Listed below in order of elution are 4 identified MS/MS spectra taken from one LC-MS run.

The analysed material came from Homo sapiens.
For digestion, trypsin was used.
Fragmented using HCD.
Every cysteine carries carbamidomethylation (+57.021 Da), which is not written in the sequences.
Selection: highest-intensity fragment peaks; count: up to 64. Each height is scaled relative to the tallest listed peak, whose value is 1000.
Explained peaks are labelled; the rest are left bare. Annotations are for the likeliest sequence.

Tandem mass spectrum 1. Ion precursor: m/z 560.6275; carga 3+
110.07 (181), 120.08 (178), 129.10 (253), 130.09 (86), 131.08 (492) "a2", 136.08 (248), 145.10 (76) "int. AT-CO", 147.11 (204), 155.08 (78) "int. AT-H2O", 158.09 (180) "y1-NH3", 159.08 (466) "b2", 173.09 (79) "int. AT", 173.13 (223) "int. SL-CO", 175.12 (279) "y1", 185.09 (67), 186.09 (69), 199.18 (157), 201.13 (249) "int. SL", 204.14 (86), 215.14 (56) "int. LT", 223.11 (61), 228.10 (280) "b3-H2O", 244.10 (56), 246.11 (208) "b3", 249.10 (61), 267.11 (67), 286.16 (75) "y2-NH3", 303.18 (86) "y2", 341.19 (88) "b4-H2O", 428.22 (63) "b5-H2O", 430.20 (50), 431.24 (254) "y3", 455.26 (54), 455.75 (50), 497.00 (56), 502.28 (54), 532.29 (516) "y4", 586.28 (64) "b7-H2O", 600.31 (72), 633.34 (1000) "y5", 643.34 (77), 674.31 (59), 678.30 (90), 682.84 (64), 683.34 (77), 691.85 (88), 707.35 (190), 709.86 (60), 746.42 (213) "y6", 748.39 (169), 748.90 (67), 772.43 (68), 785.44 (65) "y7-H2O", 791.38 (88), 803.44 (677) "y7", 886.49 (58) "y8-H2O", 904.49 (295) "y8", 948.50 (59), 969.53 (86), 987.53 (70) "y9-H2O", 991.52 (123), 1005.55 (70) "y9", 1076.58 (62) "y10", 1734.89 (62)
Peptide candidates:
- SASLSSAATTGLTTQQR (confidence 0.99)
Protein's organism: Homo sapiens
Measured neutral mass: 1678.861 Da
Residues whose order the peaks leave open: S1-A2, L4-A7

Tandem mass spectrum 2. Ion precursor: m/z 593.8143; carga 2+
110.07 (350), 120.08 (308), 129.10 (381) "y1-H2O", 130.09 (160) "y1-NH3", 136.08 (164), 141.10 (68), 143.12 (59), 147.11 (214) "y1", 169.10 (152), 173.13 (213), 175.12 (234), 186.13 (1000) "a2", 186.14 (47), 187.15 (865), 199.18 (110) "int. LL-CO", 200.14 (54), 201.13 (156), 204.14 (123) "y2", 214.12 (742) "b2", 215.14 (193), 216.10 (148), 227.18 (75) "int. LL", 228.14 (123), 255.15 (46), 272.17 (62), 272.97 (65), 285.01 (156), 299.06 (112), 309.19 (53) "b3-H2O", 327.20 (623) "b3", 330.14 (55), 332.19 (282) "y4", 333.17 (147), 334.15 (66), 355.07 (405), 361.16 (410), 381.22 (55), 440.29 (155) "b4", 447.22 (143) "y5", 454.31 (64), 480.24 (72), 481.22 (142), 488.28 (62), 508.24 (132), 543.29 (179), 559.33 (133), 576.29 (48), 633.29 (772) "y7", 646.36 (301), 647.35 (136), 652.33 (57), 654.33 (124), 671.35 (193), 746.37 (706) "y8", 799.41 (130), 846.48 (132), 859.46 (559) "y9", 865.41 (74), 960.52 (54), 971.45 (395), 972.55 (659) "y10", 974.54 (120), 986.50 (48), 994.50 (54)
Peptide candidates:
- NVLLLGEDGAGK with an M+1 precursor (confidence 0.90)
Protein's organism: Homo sapiens
Measured neutral mass: 1185.614 Da (M+1 peak)
Residues whose order the peaks leave open: N1-V2, G6-E7, G9-A10

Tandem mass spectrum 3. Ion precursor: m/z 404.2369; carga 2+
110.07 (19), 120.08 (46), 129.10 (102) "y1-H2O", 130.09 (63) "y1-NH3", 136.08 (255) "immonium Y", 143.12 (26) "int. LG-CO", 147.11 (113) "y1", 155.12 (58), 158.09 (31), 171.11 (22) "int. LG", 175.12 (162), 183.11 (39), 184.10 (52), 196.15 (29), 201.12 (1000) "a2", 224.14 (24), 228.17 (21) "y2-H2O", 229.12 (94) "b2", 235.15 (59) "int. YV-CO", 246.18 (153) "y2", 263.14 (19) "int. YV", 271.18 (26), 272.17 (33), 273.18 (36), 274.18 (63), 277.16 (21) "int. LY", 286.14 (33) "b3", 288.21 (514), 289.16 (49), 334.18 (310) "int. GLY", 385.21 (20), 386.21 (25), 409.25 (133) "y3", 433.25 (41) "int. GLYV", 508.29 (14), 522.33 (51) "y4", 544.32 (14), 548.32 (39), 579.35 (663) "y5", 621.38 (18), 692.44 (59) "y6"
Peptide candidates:
- N[Deamidated]LGLYVK (confidence 0.99)
Protein's organism: Homo sapiens
Measured neutral mass: 806.459 Da
Residues whose order the peaks leave open: none

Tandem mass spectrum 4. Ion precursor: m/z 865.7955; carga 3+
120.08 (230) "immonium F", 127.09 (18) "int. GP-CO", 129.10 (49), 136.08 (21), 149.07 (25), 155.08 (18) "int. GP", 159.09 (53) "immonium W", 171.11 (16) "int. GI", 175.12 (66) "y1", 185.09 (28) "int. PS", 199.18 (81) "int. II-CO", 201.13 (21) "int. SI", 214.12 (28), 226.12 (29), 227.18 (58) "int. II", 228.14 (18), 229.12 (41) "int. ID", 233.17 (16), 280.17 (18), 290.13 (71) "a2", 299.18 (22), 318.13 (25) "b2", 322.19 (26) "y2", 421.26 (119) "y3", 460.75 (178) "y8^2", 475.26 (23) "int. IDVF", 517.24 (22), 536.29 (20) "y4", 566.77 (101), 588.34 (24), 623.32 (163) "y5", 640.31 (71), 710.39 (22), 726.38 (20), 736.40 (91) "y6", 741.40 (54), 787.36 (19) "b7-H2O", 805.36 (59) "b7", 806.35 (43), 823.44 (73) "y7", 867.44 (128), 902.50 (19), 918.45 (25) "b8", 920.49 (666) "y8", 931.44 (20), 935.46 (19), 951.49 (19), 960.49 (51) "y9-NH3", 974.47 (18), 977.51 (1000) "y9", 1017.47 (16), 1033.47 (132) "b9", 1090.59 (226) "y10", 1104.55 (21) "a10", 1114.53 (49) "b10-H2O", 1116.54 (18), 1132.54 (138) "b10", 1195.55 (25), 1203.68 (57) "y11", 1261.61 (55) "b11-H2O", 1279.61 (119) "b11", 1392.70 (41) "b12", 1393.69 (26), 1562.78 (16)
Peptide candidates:
- WMSETGIIDVFLLLGPSISDVFR (confidence 0.99)
Protein's organism: Homo sapiens
Measured neutral mass: 2594.365 Da
Residues whose order the peaks leave open: W1-M2, S3-I7